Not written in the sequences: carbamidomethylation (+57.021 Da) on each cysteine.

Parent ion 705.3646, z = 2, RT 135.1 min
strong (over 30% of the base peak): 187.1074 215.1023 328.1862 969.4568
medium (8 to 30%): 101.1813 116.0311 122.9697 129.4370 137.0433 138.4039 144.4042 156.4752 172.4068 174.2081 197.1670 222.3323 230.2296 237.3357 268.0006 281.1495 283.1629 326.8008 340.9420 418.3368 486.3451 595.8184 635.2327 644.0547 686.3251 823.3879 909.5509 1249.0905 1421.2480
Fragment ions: {"686.3251": "y5", "969.4568": "y7", "215.1023": "b2", "328.1862": "b3", "187.1074": "a2"}
Candidates:
1. DVLLPWYNAYR - strong
Calculated monoisotopic mass: 1408.7139 Da | Bonds covered: 4 of 10 | Observed mass: 1408.715 Da | Stretches of unproven order: D1-V2, P5-W6, Y7-R11

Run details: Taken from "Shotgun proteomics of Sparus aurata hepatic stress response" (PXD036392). In terms of species, the sample is from Sparus aurata. The sample: material: liver; trial: overcrowding; time: 54 days. Digest: trypsin. What were the spectra measured on? Q Exactive.